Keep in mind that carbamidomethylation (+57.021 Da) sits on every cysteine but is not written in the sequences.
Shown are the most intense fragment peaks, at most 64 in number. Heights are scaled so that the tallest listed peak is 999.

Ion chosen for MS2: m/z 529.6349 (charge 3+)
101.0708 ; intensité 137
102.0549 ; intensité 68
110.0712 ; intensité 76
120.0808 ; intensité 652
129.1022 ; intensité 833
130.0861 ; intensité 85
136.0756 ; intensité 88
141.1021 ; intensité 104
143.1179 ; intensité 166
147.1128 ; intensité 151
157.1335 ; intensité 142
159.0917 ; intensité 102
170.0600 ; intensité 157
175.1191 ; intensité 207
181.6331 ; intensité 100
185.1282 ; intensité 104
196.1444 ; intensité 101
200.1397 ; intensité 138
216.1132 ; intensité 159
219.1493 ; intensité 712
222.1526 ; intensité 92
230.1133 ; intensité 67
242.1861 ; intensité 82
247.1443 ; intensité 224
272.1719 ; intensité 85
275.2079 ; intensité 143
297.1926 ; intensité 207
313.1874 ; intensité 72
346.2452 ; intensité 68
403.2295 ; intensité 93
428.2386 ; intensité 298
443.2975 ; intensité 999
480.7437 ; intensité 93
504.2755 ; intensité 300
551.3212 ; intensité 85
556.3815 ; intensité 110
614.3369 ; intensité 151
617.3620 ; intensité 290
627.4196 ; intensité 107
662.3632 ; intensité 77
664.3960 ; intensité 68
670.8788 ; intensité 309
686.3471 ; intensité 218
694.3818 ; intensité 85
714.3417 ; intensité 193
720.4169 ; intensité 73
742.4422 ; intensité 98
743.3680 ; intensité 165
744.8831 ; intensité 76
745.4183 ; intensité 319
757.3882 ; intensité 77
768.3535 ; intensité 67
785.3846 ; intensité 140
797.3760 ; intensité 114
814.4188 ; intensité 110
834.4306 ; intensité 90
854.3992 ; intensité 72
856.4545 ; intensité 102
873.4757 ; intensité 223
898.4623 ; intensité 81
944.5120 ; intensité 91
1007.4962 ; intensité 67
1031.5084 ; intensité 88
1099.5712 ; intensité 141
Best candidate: FVLKNENDAIPAKK
Certainty: 0.99
Mods: none
Elemental formula: C72H119N19O21
Theoretical neutral mass: 1585.8828 Da
Precursor mass error: +0.0 ppm
Cleavages seen: 11 of 13
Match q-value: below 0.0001
Source protein: Afadin (Afdn, Q9QZQ1)
Taxon: Mus musculus
Observed mass: 1585.883 Da
Order not shown by the fragments: N5-N7
Matched peaks: 147.1128 y1 | 275.2079 y2 | 346.2452 y3 | 443.2975 y4 | 222.1526 y4++ | 556.3815 y5 | 627.4196 y6 | 742.4422 y7 | 1099.5712 y10 | 614.3369 y11++ | 670.8788 y12++ | 720.4169 y13++ | 247.1443 b2 | 480.7437 b8++ | 1031.5084 b9 | 129.1022 y1-H2O | 130.0861 y1-NH3 | 662.3632 y12-NH3++ | 219.1493 a2 | 297.1926 PAK internal | 102.0549 imm(E) | 120.0808 imm(F)

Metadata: Material from Mus musculus was analysed. Sample details: material: keratinocytes; genotype: Cre-inducible TurboID-MAP3K1 transgenic. The digesting enzyme was trypsin. Run on Orbitrap Eclipse, fragmented with HCD.